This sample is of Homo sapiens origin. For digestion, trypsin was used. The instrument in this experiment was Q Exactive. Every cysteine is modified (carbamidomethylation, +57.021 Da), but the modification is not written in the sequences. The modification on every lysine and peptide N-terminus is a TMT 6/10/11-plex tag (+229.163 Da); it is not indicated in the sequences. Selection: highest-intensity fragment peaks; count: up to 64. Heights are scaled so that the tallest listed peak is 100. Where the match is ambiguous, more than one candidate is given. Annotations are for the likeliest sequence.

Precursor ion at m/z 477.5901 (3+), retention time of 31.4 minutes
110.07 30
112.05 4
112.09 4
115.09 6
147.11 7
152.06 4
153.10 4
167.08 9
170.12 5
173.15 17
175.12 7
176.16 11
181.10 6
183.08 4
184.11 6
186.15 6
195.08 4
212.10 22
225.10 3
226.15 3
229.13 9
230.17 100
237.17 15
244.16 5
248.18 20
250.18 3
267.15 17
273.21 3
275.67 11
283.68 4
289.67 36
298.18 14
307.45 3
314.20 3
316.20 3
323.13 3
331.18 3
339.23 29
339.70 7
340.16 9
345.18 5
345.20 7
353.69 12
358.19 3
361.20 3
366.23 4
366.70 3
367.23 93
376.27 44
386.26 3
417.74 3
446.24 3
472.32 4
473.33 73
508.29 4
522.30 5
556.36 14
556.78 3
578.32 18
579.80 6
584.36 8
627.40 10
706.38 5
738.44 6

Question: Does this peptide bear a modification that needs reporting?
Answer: Yes, modified as follows: phosphorylation on T6.

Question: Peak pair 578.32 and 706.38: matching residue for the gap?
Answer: The peaks are 128.06 apart, matching glutamine (Q) with residue mass 128.06.

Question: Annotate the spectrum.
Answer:
* 376.27 = y1
* 473.33 = y2
* 237.17 = y2²⁺
* 367.23 = b1
* 578.32 = b3
* 289.67 = b3²⁺
* 706.38 = b4
* 353.69 = b4²⁺
* 556.36 = y3-H3PO4
* 627.40 = y4-H3PO4
* 314.20 = y4-H3PO4²⁺
* 345.18 = b4-NH3²⁺
* 339.23 = a1
* 184.11 = internal PN-CO
* 212.10 = internal PN
* 340.16 = internal PNQ
* 110.07 = imm. H
* 230.17 = whole tag

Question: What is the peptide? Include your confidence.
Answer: HPNQAT[Phospho]PK (prob. 0.99)

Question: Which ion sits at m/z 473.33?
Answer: The annotation at m/z 473.33 is y2, which stands for the last 2 residues (PK), charge 1+.